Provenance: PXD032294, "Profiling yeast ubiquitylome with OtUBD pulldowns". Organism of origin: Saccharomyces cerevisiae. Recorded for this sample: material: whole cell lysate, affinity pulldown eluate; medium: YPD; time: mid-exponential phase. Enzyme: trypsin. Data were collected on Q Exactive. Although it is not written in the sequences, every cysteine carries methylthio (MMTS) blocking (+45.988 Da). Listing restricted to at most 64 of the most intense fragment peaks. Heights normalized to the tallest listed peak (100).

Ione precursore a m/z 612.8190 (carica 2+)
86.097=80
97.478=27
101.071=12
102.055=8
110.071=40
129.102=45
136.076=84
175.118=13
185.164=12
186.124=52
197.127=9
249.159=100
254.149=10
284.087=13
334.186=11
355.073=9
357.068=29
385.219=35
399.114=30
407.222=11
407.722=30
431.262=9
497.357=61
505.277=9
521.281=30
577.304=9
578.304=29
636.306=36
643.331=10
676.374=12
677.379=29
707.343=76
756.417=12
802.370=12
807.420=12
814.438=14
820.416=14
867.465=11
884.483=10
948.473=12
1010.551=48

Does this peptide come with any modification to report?
The answer is yes: oxidation on M6.

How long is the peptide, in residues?
A total of 10 residues.

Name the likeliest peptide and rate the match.
- YIQIEM[Oxidation]VGQK - 98%

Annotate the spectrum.
86.097 [immonium L/I] | 101.071 [immonium Q] | 102.055 [immonium E] | 129.102 [y1-H2O] | 136.076 [immonium Y] | 249.159 [a2] | 431.262 [y4] | 578.304 [y5] | 707.343 [y6] | 820.416 [y7] | 884.483 [y8-CH4SO] | 948.473 [y8]

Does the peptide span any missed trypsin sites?
The peptide contains none.